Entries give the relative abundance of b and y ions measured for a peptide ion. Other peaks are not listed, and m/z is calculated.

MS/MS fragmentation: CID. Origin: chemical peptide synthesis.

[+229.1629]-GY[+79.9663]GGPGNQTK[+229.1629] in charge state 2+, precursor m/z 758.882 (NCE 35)
• 287.192 — 1 b1
• 376.276 — 10 y1
• 477.323 — 4 y2
• 530.221 — 4 b2
• 587.243 — 4 b3
• 605.382 — 5 y3
• 615.789 — 1 y9^2
• 644.264 — 8 b4
• 719.425 — 100 y4
• 741.317 — 54 b5
• 798.339 — 2 b6
• 873.499 — 6 y6
• 912.381 — 4 b7
• 930.521 — 4 y7
• 987.542 — 3 y8
• 1040.440 — 4 b8
• 1141.488 — 1 b9

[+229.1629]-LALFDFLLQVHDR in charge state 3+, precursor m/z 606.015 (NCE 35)
• 175.119 — 5 y1
• 214.106 — 2 y3^2
• 263.640 — 9 y4^2
• 290.146 — 13 y2
• 327.670 — 5 y5^2
• 343.254 — 2 b1
• 384.212 — 25 y6^2
• 414.291 — 5 b2
• 427.205 — 58 y3
• 440.754 — 15 y7^2
• 514.288 — 40 y8^2
• 526.273 — 91 y4
• 527.375 — 43 b3
• 571.801 — 6 y9^2
• 654.332 — 91 y5
• 674.444 — 11 b4
• 737.396 — 3 y12^2
• 763.950 — 17 b11^2
• 767.416 — 91 y6
• 789.471 — 100 b5
• 821.464 — 44 b12^2
• 880.500 — 17 y7
• 936.539 — 87 b6
• 1027.568 — 3 y8
• 1049.623 — 50 b7
• 1142.595 — 2 y9
• 1162.707 — 10 b8
• 1290.766 — 3 b9
• 1389.834 — 3 b10

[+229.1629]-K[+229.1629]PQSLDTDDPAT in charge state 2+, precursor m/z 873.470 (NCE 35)
• 564.345 — 15 b6^2
• 587.428 — 7 b1
• 614.869 — 2 b7^2
• 619.257 — 1 y6
• 672.382 — 21 b8^2
• 729.896 — 100 b9^2
• 734.284 — 2 y7
• 778.422 — 6 b10^2
• 812.539 — 1 b3
• 813.941 — 16 b11^2
• 1012.656 — 4 b5
• 1127.682 — 4 b6
• 1159.511 — 3 y11
• 1343.757 — 1 b8
• 1458.784 — 4 b9

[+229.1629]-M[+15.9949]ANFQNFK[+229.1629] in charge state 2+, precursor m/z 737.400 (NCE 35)
• 376.276 — 95 y1
• 377.206 — 37 b1
• 448.243 — 11 b2
• 456.761 — 4 y5^2
• 513.782 — 9 y6^2
• 523.344 — 65 y2
• 549.301 — 49 y7^2
• 562.286 — 19 b3
• 637.387 — 46 y3
• 709.354 — 100 b4
• 765.446 — 35 y4
• 837.413 — 11 b5
• 912.514 — 28 y5
• 951.456 — 19 b6
• 1026.557 — 56 y6
• 1097.594 — 58 y7
• 1098.524 — 47 b7

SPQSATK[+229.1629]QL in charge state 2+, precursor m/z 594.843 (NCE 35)
• 260.160 — 16 y2
• 313.151 — 4 b3
• 400.183 — 9 b4
• 438.771 — 5 y6^2
• 465.266 — 33 b7^2
• 471.220 — 16 b5
• 502.801 — 29 y7^2
• 529.296 — 100 b8^2
• 551.327 — 51 y8^2
• 572.267 — 41 b6
• 617.418 — 25 y3
• 718.466 — 58 y4
• 789.503 — 19 y5
• 876.535 — 27 y6
• 929.525 — 55 b7
• 1004.594 — 6 y7

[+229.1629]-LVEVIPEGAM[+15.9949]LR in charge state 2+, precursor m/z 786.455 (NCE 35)
• 343.254 — 25 b1
• 442.323 — 18 b2
• 563.297 — 18 y5
• 571.365 — 46 b3
• 670.434 — 100 b4
• 789.392 — 14 y7
• 902.476 — 14 y8
• 1001.545 — 18 y9
• 1009.613 — 25 b7
• 1066.635 — 18 b8
• 1130.587 — 18 y10
• 1137.672 — 4 b9
• 1229.656 — 21 y11

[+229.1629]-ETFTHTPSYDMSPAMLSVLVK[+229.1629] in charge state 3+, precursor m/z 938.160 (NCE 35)
• 344.252 — 4 y4^2
• 359.213 — 9 b1
• 376.276 — 64 y1
• 423.221 — 2 b5^2
• 444.310 — 2 y6^2
• 460.260 — 5 b2
• 473.745 — 27 b6^2
• 475.344 — 49 y2
• 509.830 — 2 y7^2
• 522.272 — 7 b7^2
• 545.349 — 7 y8^2
• 565.788 — 5 b8^2
• 588.428 — 58 y3
• 593.875 — 11 y9^2
• 607.329 — 11 b3
• 637.391 — 5 y10^2
• 647.319 — 13 b9^2
• 687.497 — 33 y4
• 702.911 — 11 y11^2
• 704.833 — 56 b10^2
• 708.377 — 13 b4
• 760.425 — 13 y12^2
• 770.353 — 31 b11^2
• 774.529 — 85 y5
• 813.869 — 40 b12^2
• 841.957 — 20 y13^2
• 845.435 — 25 b5
• 862.395 — 22 b13^2
• 885.473 — 51 y14^2
• 887.613 — 51 y6
• 897.914 — 73 b14^2
• 946.483 — 29 b6
• 963.434 — 58 b15^2
• 984.523 — 13 y16^2
• 1018.653 — 24 y7
• 1019.976 — 60 b16^2
• 1043.536 — 9 b7
• 1053.052 — 5 y17^2
• 1063.492 — 47 b17^2
• 1089.690 — 15 y8
• 1113.026 — 22 b18^2
• 1130.568 — 7 b8
• 1169.568 — 100 b19^2
• 1186.743 — 67 y9
• 1219.103 — 55 b20^2
• 1227.634 — 15 y20^2
• 1273.775 — 20 y10
• 1293.631 — 7 b9
• 1404.816 — 13 y11
• 1408.658 — 7 b10
• 1519.843 — 4 y12
• 1539.699 — 5 b11
• 1626.731 — 7 b12
• 1866.991 — 2 y15

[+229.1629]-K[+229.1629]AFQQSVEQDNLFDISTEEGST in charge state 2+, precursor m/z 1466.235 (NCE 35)
• 587.428 — 10 b1
• 658.465 — 3 b2
• 710.284 — 1 y7
• 805.534 — 8 b3
• 823.368 — 4 y8
• 867.465 — 22 b11^2
• 924.007 — 25 b12^2
• 933.592 — 12 b4
• 997.541 — 17 b13^2
• 1055.054 — 100 b14^2
• 1061.651 — 15 b5
• 1085.463 — 2 y10
• 1111.597 — 39 b15^2
• 1148.683 — 13 b6
• 1155.113 — 18 b16^2
• 1198.547 — 2 y11
• 1205.636 — 3 b17^2
• 1247.751 — 24 b7
• 1270.158 — 20 b18^2
• 1312.590 — 4 y12
• 1334.679 — 32 b19^2
• 1363.190 — 13 b20^2
• 1376.794 — 26 b8
• 1406.706 — 16 b21^2
• 1427.617 — 3 y13
• 1504.852 — 16 b9
• 1555.676 — 2 y14
• 1619.879 — 42 b10
• 1684.718 — 2 y15
• 1733.922 — 9 b11
• 1847.006 — 18 b12
• 1994.075 — 14 b13

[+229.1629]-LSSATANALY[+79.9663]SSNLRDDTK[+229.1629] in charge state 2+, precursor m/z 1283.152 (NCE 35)
• 376.276 — 8 y1
• 430.286 — 9 b2
• 477.323 — 52 y2
• 588.355 — 5 b4
• 592.350 — 27 y3
• 689.403 — 23 b5
• 707.377 — 8 y4
• 760.440 — 16 b6
• 846.414 — 1 y12^2
• 863.478 — 11 y5
• 874.483 — 15 b7
• 903.435 — 12 y13^2
• 929.967 — 4 b15^2
• 938.954 — 5 y14^2
• 945.520 — 27 b8
• 976.562 — 9 y6
• 987.480 — 12 b16^2
• 989.478 — 11 y15^2
• 1024.996 — 6 y16^2
• 1044.994 — 17 b17^2
• 1058.604 — 27 b9
• 1068.512 — 8 y17^2
• 1090.605 — 19 y7
• 1095.517 — 10 b18^2
• 1112.028 — 32 y18^2
• 1177.637 — 32 y8
• 1264.669 — 100 y9
• 1301.634 — 15 b10
• 1388.666 — 5 b11
• 1475.698 — 1 b12
• 1507.699 — 23 y10
• 1589.741 — 4 b13
• 1620.783 — 7 y11
• 1691.820 — 9 y12
• 1702.825 — 6 b14
• 1805.863 — 7 y13
• 1858.926 — 3 b15
• 1876.900 — 7 y14
• 1973.953 — 33 b16
• 1977.948 — 6 y15

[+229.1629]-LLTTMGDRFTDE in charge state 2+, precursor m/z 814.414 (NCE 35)
• 343.254 — 9 b1
• 456.338 — 8 b2
• 557.386 — 4 b3
• 559.315 — 6 b8^2
• 586.748 — 1 y10^2
• 632.850 — 3 b9^2
• 643.290 — 2 y11^2
• 658.434 — 4 b4
• 667.305 — 18 y5
• 683.374 — 9 b10^2
• 740.887 — 100 b11^2
• 782.332 — 53 y6
• 789.474 — 5 b5
• 839.353 — 3 y7
• 846.496 — 3 b6
• 961.523 — 17 b7
• 970.393 — 3 y8
• 1071.441 — 4 y9
• 1172.489 — 8 y10
• 1285.573 — 11 y11